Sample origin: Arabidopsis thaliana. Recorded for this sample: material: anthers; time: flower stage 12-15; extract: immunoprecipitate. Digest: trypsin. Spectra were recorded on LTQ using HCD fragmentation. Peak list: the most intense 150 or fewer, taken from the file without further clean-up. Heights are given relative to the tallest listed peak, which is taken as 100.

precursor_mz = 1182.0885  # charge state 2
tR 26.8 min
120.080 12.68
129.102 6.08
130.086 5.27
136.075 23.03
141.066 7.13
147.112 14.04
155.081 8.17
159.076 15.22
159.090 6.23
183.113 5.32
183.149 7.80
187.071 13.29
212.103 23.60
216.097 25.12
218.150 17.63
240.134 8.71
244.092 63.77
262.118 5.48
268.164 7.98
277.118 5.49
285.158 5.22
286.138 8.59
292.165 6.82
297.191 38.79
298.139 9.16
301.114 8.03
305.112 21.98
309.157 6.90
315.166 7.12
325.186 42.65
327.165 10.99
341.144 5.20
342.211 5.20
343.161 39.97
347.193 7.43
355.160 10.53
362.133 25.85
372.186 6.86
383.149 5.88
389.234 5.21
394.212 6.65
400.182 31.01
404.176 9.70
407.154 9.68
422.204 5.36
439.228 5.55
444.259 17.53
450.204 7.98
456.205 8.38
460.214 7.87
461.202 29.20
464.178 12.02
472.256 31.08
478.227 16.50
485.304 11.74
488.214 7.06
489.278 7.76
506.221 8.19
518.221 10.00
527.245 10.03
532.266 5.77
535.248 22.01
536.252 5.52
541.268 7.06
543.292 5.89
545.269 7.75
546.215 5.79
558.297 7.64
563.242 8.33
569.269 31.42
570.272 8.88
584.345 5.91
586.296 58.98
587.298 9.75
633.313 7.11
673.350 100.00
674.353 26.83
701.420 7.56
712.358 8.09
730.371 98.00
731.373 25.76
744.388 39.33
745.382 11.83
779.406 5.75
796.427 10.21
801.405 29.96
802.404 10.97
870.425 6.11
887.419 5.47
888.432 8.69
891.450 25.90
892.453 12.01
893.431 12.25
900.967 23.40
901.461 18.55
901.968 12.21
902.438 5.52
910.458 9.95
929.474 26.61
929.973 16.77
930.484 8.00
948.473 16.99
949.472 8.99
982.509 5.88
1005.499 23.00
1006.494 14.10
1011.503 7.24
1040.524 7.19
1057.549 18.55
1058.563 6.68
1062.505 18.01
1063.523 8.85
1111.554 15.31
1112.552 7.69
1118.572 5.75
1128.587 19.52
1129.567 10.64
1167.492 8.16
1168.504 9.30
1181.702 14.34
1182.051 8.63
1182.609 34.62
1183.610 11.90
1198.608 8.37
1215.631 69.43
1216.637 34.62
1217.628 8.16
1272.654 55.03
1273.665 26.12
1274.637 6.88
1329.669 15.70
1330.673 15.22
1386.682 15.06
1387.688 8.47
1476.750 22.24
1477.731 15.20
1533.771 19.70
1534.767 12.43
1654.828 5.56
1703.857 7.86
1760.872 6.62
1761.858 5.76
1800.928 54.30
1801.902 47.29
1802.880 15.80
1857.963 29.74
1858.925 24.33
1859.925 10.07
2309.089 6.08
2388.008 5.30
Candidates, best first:
1) (cam)-GEVGYPGGIFNPLNFAPTQEAK (favoured, 65%)
2) GE(cam)VGYPGGIFNPLNFAPTQEAK (outside chance, 5%)
Same sequence; the site is what is uncertain.
Explained peaks (top candidate):
147.112	y1+
218.150	y2+
347.193	y3+
673.350	y6+
744.388	y7+
891.450	y8+
1005.499	y9+
1118.572	y10+
1215.631	y11+
1329.669	y12+
1476.750	y13+
1703.857	y16+
1800.928	y17+
900.967	y17++
982.509	y18++
244.092	b2+
343.161	b3+
400.182	b4+
563.242	b5+
887.419	b9+
129.102	y1-H2O+
130.086	y1-NH3+
1198.608	y11-NH3+
730.371	y13-NH3++
216.097	a2+
315.166	a3+
372.186	a4+
535.248	a5+
212.103	int(PGG)
286.138	int(EVG)
309.157	int(PTQ-H2O)
325.186	int(NPL)
327.165	int(PTQ)
439.228	int(NPLN)
456.205	int(PTQE)
472.256	int(IFNP)
527.245	int(PTQEA)
543.292	int(PLNFA)
586.296	int(PGGIFN)
120.080	Imm-F
136.075	Imm-Y
536.252	a5+ isotope
587.298	int(PGGIFN) isotope
674.353	y6+ isotope
892.453	y8+ isotope
901.461	y17++ isotope
901.968	y17++ 2nd isotope
1006.494	y9+ isotope
1216.637	y11+ isotope
1330.673	y12+ isotope